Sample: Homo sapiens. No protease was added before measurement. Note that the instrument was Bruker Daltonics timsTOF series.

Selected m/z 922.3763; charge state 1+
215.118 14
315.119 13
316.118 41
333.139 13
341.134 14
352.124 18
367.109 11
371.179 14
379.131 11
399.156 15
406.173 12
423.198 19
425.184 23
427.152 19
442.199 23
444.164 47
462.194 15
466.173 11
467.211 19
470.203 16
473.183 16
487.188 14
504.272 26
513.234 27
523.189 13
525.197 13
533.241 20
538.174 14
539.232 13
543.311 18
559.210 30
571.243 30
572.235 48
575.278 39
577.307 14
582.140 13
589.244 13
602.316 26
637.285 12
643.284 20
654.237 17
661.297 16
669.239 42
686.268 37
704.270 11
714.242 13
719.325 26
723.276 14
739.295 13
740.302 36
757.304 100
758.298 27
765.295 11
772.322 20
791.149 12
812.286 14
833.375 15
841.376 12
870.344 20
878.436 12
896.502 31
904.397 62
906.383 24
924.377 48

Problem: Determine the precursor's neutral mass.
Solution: 921.369 Da [(m/z − 1.00728) × 1].

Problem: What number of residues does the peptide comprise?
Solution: Number of residues: 8.

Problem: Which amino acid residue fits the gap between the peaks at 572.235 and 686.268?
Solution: It works out to 114.033, which fits asparagine (N) (residue mass 114.043).

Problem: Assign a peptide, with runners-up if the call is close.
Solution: {"DEAQQNAF": "99%"}

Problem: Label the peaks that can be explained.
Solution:
| m/z | ion |
|---|---|
| 316.118 | b3+ |
| 444.164 | b4+ |
| 572.235 | b5+ |
| 686.268 | b6+ |
| 757.304 | b7+ |
| 462.194 | y4-NH3+ |
| 661.297 | y6-NH3+ |
| 427.152 | b4-NH3+ |
| 669.239 | b6-NH3+ |
| 739.295 | b7-H2O+ |
| 740.302 | b7-NH3+ |
| 904.397 | p-H2O+ |
| 442.199 | int AQQN |
| 758.298 | b7+ isotope |